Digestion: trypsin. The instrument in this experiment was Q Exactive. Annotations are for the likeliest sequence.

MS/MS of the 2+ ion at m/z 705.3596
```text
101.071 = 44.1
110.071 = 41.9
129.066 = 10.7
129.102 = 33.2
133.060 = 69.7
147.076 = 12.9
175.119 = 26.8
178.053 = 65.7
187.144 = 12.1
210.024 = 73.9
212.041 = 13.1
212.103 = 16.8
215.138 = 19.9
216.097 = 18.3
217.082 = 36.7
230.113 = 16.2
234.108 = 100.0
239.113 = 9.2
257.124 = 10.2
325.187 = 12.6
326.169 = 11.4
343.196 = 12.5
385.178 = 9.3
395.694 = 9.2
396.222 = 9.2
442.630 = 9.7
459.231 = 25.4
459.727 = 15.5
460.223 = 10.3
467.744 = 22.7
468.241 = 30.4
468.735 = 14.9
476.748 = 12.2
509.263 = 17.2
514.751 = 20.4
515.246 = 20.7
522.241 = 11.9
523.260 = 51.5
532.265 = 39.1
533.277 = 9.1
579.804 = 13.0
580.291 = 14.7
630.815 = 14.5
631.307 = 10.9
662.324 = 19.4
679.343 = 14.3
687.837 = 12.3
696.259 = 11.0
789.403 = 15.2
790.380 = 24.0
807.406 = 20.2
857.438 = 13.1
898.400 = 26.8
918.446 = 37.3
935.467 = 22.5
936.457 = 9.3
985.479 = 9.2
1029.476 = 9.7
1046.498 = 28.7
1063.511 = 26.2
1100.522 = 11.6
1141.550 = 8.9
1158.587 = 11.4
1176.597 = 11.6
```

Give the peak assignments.
133.060 -> y1, 234.108 -> y2, 230.113 -> b2, 343.196 -> b3, 679.343 -> b6, 807.406 -> b7, 935.467 -> b8, 468.241 -> b8^2, 1063.511 -> b9, 532.265 -> b9^2, 1176.597 -> b10, 216.097 -> y2-H2O, 217.082 -> y2-NH3, 212.103 -> b2-H2O, 325.187 -> b3-H2O, 326.169 -> b3-NH3, 396.222 -> b4-H2O, 533.277 -> b5-H2O, 662.324 -> b6-NH3, 789.403 -> b7-H2O, 790.380 -> b7-NH3, 395.694 -> b7-NH3^2, 918.446 -> b8-NH3, 459.231 -> b8-H2O^2, 459.727 -> b8-NH3^2, 1046.498 -> b9-NH3, 523.260 -> b9-H2O^2, 1158.587 -> b10-H2O, 579.804 -> b10-H2O^2, 580.291 -> b10-NH3^2, 630.815 -> b11-NH3^2, 101.071 -> a1, 187.144 -> internal TI-CO, 215.138 -> internal TI, 257.124 -> internal QQ, 522.241 -> internal HQQQ, 110.071 -> immonium H

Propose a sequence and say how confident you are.
QTIAHQQQQLTN (high, 99%)

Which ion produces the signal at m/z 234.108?
Peak m/z 234.108 -> y2: the last 2 residues (TN), charge 1+.